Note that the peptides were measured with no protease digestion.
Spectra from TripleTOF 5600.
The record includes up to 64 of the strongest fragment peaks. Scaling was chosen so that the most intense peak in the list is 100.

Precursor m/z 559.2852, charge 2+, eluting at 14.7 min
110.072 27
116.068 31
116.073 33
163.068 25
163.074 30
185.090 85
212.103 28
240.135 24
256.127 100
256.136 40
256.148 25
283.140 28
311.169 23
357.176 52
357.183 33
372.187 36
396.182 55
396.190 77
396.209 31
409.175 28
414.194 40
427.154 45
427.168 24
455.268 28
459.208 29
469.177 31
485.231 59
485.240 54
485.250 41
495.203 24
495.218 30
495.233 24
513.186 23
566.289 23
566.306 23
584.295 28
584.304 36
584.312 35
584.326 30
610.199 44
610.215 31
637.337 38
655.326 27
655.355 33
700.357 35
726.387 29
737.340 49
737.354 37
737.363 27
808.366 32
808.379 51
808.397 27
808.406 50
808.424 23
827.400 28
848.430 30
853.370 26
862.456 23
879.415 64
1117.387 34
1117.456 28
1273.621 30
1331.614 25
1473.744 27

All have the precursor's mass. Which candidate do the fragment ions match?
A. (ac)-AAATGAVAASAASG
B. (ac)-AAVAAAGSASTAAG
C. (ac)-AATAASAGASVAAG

Candidate A, (ac)-AAATGAVAASAASG.

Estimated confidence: 90%
Matched peaks:
  163.074 y2
  185.090 b2
  256.127 b3
  357.176 b4
  396.190 b5-H2O
  414.194 b5
  485.231 b6
  566.289 b7-H2O
  584.304 b7
  637.337 b8-H2O
  655.326 b8
  726.387 b9